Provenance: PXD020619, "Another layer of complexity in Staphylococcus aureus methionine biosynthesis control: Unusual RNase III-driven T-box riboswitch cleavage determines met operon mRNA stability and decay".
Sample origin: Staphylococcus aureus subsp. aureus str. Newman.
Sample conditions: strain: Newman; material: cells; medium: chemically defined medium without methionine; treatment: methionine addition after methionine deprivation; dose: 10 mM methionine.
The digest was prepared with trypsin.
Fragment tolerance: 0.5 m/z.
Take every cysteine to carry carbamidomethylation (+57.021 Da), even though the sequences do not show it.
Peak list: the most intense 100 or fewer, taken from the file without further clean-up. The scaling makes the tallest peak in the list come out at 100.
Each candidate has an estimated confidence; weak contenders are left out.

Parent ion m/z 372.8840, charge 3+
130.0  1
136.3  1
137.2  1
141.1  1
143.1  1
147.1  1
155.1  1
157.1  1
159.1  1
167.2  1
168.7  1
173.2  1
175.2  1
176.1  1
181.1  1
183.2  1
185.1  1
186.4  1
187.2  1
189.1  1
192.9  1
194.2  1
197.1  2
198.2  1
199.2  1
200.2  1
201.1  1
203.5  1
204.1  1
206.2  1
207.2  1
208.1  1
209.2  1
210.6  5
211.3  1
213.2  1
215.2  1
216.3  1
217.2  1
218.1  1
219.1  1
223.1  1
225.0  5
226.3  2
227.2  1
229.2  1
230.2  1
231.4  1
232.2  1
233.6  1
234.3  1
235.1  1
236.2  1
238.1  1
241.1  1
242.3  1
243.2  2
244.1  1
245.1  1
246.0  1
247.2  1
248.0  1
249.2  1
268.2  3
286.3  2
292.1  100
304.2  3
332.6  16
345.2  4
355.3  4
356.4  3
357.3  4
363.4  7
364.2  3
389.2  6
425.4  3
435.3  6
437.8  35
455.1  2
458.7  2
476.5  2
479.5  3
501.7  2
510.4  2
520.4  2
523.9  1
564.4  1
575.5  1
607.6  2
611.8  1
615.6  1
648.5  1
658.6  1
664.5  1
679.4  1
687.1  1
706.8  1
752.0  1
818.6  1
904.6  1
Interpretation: ELPIEDVK(+8.01)R(+10.01)
How sure: 99%
Elemental formula: C36[13C]12H83N7[15N]6O16 | Calculated monoisotopic mass: 1115.6305 Da | Matched intensity: 65% | Backbone bonds with an ion: 5 of 8 | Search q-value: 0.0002 | Protein's organism: Staphylococcus aureus | Neutral mass: 1115.630 Da | Residues the ladder does not order: E1-L2, V7-R9
Fragment annotation: b5 2+ (292.1) | y7 2+ (437.8) | y5 2+ (332.6) | y6 2+ (389.2) | b4-H2O (435.3) | y3 2+ (210.6) | y4 2+ (268.2) | y2-NH3 (304.2)